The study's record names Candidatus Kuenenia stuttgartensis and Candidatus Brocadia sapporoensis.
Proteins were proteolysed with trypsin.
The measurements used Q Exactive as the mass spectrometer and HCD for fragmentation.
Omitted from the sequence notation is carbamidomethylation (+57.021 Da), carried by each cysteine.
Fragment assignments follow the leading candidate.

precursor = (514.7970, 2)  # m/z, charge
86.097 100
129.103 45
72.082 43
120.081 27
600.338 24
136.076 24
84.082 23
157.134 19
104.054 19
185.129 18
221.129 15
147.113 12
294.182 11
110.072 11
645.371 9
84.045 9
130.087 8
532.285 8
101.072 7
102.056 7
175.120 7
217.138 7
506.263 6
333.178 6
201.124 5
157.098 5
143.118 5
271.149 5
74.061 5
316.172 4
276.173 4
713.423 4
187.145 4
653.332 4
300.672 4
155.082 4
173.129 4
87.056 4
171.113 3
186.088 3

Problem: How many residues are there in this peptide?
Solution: Residues: 10.

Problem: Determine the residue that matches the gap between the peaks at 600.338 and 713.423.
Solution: A residue mass of 113.084, that of leucine or isoleucine (L/I), matches the observed gap of 113.085.

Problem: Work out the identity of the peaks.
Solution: 147.113: y(1) | 333.178: y(3) | 600.338: y(6) | 300.672: y(6)++ | 713.423: y(7) | 185.129: b(2) | 316.172: b(3) | 129.103: y(1)-H2O | 130.087: y(1)-NH3 | 157.134: a(2) | 143.118: internal-GI-CO | 155.082: internal-PG | 171.113: internal-GI | 84.045: Imm-E-H2O | 84.082: Imm-K-NH3 | 86.097: Imm-L/I | 102.056: Imm-E | 104.054: Imm-M

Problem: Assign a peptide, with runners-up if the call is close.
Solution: LAMLPGIGEK
ID confidence: 99%

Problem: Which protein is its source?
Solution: Helix-hairpin-helix domain-containing protein (kustc0678, Q1PW28, Kuenenia stuttgartiensis), residues 49 to 58; number of other genes with the same peptide: 2.